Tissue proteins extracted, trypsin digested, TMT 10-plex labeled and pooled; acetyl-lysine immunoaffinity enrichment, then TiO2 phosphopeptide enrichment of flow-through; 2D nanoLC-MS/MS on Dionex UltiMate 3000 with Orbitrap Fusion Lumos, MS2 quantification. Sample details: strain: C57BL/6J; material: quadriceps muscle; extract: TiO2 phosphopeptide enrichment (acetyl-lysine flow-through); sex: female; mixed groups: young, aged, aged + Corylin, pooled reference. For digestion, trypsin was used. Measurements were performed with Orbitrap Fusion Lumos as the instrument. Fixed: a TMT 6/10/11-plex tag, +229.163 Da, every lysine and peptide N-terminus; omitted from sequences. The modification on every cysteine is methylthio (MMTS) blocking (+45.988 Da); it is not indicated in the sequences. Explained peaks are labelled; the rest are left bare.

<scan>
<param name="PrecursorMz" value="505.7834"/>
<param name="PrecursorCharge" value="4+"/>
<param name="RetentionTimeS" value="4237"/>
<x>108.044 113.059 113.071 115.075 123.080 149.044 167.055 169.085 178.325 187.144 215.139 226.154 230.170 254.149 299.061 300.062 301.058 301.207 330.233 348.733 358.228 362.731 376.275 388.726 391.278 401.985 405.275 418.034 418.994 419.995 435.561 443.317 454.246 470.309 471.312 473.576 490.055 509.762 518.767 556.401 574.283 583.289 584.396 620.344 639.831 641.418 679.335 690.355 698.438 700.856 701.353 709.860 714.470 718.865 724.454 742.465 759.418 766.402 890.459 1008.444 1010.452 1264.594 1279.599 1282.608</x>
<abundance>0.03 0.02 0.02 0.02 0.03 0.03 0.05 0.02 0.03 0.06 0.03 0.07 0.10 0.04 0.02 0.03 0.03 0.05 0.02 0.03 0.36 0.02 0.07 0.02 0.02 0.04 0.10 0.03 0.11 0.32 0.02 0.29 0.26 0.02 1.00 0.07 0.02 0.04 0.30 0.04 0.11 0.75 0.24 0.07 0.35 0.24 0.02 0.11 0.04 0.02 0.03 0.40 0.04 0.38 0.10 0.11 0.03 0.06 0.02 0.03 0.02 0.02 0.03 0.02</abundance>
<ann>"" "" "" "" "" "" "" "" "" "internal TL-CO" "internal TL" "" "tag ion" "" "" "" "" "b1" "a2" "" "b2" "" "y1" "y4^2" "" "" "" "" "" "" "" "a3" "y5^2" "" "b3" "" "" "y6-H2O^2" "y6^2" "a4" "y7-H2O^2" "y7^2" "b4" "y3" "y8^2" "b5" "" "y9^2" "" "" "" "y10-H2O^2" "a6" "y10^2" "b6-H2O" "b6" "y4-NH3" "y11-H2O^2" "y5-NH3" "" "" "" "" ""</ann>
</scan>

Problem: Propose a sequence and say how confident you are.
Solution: AGLLGTLEEMRDEK (high, 99%)